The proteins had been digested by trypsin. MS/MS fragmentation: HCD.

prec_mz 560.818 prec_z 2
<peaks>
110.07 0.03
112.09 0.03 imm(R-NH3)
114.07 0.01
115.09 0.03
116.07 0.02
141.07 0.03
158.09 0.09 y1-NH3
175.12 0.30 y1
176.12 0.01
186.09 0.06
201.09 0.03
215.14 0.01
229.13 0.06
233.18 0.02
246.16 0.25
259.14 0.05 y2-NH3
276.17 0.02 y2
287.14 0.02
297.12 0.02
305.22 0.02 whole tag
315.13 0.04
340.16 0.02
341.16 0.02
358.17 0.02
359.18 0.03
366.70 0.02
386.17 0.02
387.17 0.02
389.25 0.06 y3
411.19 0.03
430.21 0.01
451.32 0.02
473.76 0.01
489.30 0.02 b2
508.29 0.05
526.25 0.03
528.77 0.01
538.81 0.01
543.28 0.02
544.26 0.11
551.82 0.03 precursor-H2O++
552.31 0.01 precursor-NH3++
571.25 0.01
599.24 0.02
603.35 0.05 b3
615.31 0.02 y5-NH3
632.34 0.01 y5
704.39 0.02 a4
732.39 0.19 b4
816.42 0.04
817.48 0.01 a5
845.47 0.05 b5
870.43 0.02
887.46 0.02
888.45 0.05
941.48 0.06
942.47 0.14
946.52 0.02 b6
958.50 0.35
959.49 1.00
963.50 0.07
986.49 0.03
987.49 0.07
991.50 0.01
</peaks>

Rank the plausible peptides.
[+304.2071]-PSNEITR
Confidence in the match: near certain, 98%

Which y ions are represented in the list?
y1, y2, y3 and y5.